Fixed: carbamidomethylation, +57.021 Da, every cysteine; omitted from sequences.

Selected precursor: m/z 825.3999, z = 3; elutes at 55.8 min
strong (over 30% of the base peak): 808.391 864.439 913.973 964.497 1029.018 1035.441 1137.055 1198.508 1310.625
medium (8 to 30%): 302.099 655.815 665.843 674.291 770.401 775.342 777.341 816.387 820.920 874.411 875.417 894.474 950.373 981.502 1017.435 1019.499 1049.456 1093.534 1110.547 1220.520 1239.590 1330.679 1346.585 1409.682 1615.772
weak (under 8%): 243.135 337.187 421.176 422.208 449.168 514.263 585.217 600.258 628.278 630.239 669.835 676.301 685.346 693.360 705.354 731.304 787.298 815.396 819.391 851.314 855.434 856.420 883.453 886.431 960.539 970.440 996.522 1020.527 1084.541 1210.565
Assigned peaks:
* 685.346 = y13^2+
* 770.401 = y15^2+ +GI
* 820.920 = y16^2+ +T
* 864.439 = y17^2+ +S
* 913.973 = y18^2+ +V
* 964.497 = y19^2+ +T
* 1029.018 = y20^2+ +E
* 1093.534 = y21^2+ +E
* 1137.055 = y22^2+ +S
* 855.434 = y17-18^2+
* 1084.541 = y21-18^2+
* 630.239 = b6-18
* 819.391 = p-18^3+
ID: SNSEETVSTGIGESAEASPVNRPR
How sure: very likely, 90%
Next best: n/a
Modified residues: none | Chemical formula: C99H164N32O42 | Calculated monoisotopic mass: 2473.1681 Da | Intensity explained: 38% | Bonds covered: 9 of 23 | Organism: Toxoplasma gondii | Order not fixed by the main ion series: S1-N2, G10-I11, G12-R24

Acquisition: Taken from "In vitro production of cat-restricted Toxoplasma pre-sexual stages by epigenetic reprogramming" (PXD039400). Organisms in this study: Homo sapiens and Toxoplasma gondii RH. Sample conditions: strain: RH AP2XII-1 mAID / AP2XI-2 mAID; material: infected human foreskin fibroblast cells; genotype: AP2XII-1 and AP2XI-2 conditional double knockdown (auxin-inducible degron); treatment: indole-3-acetic acid (AP2 depletion); time: 48 h; medium: DMEM with 10% fetal bovine serum. The peptides result from digestion with trypsin. Instrument: Q Exactive HF.